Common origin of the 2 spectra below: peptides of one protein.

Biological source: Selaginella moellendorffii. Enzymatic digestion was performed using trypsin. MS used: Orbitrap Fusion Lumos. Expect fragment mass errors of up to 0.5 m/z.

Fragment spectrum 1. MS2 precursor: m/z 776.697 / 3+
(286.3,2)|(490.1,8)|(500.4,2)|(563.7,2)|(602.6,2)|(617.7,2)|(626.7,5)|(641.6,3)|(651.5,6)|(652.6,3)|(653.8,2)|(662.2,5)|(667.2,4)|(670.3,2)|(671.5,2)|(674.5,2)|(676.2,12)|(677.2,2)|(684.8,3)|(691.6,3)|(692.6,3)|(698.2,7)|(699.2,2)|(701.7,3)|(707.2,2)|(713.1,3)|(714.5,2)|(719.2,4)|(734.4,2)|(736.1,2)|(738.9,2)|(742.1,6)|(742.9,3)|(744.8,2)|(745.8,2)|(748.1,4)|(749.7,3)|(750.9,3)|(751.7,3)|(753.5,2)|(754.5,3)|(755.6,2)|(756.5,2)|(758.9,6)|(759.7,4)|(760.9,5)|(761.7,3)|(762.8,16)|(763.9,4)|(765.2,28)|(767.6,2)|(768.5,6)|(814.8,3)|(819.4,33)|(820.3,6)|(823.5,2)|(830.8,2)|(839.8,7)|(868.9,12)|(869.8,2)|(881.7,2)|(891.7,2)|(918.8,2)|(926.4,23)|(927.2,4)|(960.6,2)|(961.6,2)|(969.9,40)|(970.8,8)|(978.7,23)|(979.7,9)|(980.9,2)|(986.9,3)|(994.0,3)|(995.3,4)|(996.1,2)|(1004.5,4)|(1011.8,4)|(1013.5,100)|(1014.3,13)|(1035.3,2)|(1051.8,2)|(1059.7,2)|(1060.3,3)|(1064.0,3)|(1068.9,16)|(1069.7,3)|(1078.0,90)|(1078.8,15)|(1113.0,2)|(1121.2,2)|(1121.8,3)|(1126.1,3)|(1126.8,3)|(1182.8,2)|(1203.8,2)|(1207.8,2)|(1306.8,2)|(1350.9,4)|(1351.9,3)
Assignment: SSESSDVLELDDSNFADEIKK
Est. probability: 0.99
Fragment matches: {"762.8": "y13^2", "819.4": "y14^2", "868.9": "y15^2", "926.4": "y16^2", "969.9": "y17^2", "1013.5": "y18^2", "1068.9": "y19-H2O^2 or y19-NH3^2", "1078.0": "y19^2"}

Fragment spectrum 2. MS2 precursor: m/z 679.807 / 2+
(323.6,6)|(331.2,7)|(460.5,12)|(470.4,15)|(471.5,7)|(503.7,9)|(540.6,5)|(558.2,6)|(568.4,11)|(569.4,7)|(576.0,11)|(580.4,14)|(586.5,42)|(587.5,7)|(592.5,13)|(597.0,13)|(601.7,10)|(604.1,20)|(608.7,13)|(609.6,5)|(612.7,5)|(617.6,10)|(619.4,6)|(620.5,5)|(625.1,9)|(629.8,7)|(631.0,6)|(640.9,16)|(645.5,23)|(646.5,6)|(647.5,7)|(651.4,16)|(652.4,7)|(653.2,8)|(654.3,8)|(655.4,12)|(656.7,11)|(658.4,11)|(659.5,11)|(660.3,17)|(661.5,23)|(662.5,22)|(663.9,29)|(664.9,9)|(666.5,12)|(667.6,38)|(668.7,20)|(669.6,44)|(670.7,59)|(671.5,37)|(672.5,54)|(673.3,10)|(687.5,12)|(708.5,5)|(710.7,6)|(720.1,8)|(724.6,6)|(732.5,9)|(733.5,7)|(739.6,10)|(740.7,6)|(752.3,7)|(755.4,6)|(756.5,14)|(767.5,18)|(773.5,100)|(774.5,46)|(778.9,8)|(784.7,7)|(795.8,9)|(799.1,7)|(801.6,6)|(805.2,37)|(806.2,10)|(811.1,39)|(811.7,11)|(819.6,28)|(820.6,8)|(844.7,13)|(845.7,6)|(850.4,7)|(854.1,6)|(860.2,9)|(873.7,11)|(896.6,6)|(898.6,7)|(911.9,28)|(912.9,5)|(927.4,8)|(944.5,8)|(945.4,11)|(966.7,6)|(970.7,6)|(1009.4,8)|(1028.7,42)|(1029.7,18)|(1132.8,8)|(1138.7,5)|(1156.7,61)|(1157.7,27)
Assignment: TSAAPSATPDAGEPS
Est. probability: 0.99
Fragment matches: {"331.2": "b4", "568.4": "b7-H2O", "586.5": "b7", "587.5": "b7+i", "669.6": "b8-H2O", "670.7": "p-H2O^2", "672.5": "y7", "673.3": "y7+i", "687.5": "b8", "755.4": "y8-H2O", "773.5": "y8", "774.5": "y8+i", "784.7": "b9", "970.7": "b11", "1028.7": "y11", "1029.7": "y11+i", "1138.7": "b13-H2O", "1156.7": "b13", "1157.7": "b13+i"}

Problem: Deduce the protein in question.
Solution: Protein disulfide-isomerase (SELMODRAFT_142613, D8R0G0).

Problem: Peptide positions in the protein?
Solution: SSESSDVLELDDSNFADEIKK (25-45), TSAAPSATPDAGEPS (475-489).

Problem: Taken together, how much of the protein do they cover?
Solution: 36/493 residues (7%).